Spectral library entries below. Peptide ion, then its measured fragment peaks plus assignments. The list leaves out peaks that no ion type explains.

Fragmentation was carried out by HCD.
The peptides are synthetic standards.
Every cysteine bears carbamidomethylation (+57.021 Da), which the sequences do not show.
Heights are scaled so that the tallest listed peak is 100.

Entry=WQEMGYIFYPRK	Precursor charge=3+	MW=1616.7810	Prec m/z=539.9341
m/z,intensità,assegnazione
1043.567,14,y8
823.482,15,y6
795.313,14,b6
778.287,9,b6-NH3
716.358,43,y11²⁺
710.398,68,y5
707.845,100,y11-NH3²⁺
707.352,15,y11-H2O²⁺
652.328,92,y10²⁺
643.323,25,y10-H2O²⁺
587.807,22,y9²⁺
563.330,34,y4
534.258,76,p-NH3³⁺
522.287,16,y8²⁺
412.245,9,y6²⁺
400.266,36,y3
355.703,14,y5²⁺
315.145,18,b2
298.118,21,b2-NH3
159.092,52,imm(W)
136.076,19,imm(Y)
120.081,16,imm(F)
Probability correct: 99%